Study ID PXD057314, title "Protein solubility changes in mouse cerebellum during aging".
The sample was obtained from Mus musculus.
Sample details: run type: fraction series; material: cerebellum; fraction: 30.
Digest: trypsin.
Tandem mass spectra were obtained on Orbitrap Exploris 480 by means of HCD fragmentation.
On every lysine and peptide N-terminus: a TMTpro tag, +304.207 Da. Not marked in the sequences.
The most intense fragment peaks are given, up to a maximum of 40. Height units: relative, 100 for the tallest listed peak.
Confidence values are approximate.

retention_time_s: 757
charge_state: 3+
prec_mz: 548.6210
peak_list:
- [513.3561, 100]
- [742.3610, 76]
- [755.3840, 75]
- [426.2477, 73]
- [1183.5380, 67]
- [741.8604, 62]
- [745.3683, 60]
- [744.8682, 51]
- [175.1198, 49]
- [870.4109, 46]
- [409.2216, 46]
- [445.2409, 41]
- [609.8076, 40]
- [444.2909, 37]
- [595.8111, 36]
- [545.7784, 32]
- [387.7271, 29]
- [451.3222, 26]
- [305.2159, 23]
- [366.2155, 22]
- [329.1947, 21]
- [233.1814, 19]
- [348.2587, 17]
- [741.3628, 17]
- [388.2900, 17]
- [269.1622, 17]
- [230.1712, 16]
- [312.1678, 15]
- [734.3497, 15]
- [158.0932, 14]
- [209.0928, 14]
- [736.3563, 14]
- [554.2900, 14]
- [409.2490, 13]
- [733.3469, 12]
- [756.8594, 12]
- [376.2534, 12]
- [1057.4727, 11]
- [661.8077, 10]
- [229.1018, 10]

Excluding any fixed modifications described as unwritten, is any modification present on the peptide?
No, none to report.

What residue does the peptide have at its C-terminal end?
Arginine, R.

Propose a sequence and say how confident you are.
RPTDDSNQPPGR 0.99

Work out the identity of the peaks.
| m/z | ion |
|---|---|
| 175.1198 | y1 |
| 329.1947 | y3 |
| 426.2477 | y4 |
| 755.3840 | y7 |
| 870.4109 | y8 |
| 1183.5380 | y11 |
| 387.7271 | b4++ |
| 445.2409 | b5++ |
| 545.7784 | b7++ |
| 609.8076 | b8++ |
| 158.0932 | y1-NH3 |
| 312.1678 | y3-NH3 |
| 409.2216 | y4-NH3 |
| 305.2159 | whole tag |

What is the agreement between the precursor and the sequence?
Computed m/z 548.6189, giving +3.9 ppm error.

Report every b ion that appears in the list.
b4, b5, b7 and b8.

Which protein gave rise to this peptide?
Dip2c protein (Dip2c, B2RQ71), residues 664 to 675.